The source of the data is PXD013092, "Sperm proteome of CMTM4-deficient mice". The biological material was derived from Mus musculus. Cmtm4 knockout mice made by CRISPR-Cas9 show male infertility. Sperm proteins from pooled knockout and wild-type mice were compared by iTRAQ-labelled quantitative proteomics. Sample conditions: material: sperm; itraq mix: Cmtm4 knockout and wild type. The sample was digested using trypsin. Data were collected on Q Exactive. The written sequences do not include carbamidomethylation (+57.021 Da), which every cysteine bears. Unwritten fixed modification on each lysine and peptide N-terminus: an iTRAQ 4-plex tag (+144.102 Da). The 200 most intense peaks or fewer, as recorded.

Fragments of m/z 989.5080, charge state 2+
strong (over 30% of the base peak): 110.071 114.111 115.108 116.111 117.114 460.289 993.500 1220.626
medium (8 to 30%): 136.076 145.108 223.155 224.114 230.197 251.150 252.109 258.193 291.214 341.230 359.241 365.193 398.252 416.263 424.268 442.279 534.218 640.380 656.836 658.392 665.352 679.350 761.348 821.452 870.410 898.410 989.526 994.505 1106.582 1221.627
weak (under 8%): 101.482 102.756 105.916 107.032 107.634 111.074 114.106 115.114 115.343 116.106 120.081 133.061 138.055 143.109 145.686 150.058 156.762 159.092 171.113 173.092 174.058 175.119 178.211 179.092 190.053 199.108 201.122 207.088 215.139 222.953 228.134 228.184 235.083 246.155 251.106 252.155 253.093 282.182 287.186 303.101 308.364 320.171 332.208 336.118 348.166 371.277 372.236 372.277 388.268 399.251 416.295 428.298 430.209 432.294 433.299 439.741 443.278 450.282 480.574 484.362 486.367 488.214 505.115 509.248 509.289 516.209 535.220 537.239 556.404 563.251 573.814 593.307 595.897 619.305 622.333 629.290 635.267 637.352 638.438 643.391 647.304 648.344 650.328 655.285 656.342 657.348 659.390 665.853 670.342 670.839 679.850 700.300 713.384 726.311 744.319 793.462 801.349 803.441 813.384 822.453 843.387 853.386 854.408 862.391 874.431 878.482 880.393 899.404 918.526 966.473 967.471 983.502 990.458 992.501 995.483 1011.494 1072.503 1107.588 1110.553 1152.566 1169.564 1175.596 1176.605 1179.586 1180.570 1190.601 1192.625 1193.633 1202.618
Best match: LTTPTYGDLNHLVSATM (confident, 99%)
Modified residues: only the fixed ones | Molecular formula: C84[13C]3H140N21[15N]O28S | Mass error: +0.8 ppm | Backbone bonds with an ion: 12 of 16 | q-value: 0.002 | Observed mass: 1977.001 Da | Specificity: one end was not made by the enzyme
Interpreted peaks: immonium H at 110.071; reporter ion at 117.114; reporter ion at 116.111; reporter ion at 115.108; reporter ion at 114.111; b8 at 993.500; b10 at 1220.626; b3 at 460.289; b1 at 258.193; tag ion at 145.108; b3-H2O at 442.279; b10 M+1 at 1221.627; int LNH at 365.193; int PTYGD at 534.218; a1 at 230.197; b2 at 359.241; b11 2+ at 679.350; b9 at 1106.582; b5 at 658.392; immonium Y at 136.076; int HL at 251.150; b5-H2O at 640.380; b8 M+1 at 994.505; int NH at 252.109; b2-H2O at 341.230; b6 at 821.452; int HL-CO at 223.155; int NH-CO at 224.114; b11-NH3 2+ at 670.839; int TP at 199.108; b11 2+ M+1 at 679.850; b10-H2O at 1202.618; b6-H2O at 803.441; a10 at 1192.625; int YGD at 336.118; b7 at 878.482; y2 at 251.106; b9 M+1 at 1107.588; b3-H2O M+1 at 443.278; int PTYGD M+1 at 535.220; b11-H2O 2+ at 670.342; a3 at 432.294; int PTYGDL at 647.304; int LN at 228.134; int TP-CO at 171.113; int AT at 173.092; b5 M+1 at 659.390; b6 M+1 at 822.453; reporter ion at 114.106; a10 M+1 at 1193.633; a6 at 793.462; int HL M+1 at 252.155; immonium H M+1 at 111.074; reporter ion at 115.114; reporter ion at 116.106; y1 at 150.058